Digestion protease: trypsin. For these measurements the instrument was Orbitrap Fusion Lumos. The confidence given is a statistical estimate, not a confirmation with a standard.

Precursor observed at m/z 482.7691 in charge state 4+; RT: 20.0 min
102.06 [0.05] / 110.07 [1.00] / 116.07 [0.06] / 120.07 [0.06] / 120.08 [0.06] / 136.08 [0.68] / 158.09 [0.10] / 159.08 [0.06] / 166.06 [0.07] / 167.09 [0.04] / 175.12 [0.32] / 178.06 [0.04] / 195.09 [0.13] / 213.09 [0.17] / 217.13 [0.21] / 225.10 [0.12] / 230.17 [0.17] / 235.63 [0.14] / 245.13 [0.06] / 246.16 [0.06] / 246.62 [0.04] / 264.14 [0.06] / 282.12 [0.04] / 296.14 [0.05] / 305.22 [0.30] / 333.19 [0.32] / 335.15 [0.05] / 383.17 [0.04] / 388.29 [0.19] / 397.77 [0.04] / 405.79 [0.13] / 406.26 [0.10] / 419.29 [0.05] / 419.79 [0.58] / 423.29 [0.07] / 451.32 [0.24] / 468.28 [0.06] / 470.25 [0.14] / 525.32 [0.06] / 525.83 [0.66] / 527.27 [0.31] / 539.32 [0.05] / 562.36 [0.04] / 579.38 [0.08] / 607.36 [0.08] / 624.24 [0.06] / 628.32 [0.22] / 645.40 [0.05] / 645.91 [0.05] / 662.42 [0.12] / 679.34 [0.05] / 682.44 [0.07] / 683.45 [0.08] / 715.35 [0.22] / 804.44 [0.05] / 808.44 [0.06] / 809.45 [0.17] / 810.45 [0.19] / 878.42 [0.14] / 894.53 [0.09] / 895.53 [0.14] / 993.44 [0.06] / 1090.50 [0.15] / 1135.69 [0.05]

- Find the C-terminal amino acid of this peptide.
  Arginine, symbol R.

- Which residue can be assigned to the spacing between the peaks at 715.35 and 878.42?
  Here the gap is 163.07, a match for tyrosine (Y) with its residue mass of 163.06.

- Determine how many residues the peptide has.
  It has 12 residues.

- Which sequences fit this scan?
  [+304.2071]-TK[+304.2071]PDYSTGHSAR (prob. 0.99)

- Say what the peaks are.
  imm(H) at 110.07 | imm(Y) at 136.08 | y1-17 at 158.09 | int(TG) at 159.08 | int(GH-28) at 167.09 | y1 at 175.12 | int(GH) at 195.09 | int(PD) at 213.09 | int(HS) at 225.10 | y4^2 at 235.63 | y2 at 246.16 | y5^2 at 264.14 | int(GHS) at 282.12 | int(TGH) at 296.14 | intact tag at 305.22 | y3 at 333.19 | int(STGH) at 383.17 | b1 at 406.26 | b2^2 at 419.79 | y4 at 470.25 | b4^2 at 525.83 | y5 at 527.27 | b5^2 at 607.36 | y6 at 628.32 | y7 at 715.35 | y8 at 878.42 | y9 at 993.44 | y10 at 1090.50

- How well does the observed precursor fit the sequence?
  The calculated value is m/z 482.7675, and the resulting error is +3.3 ppm.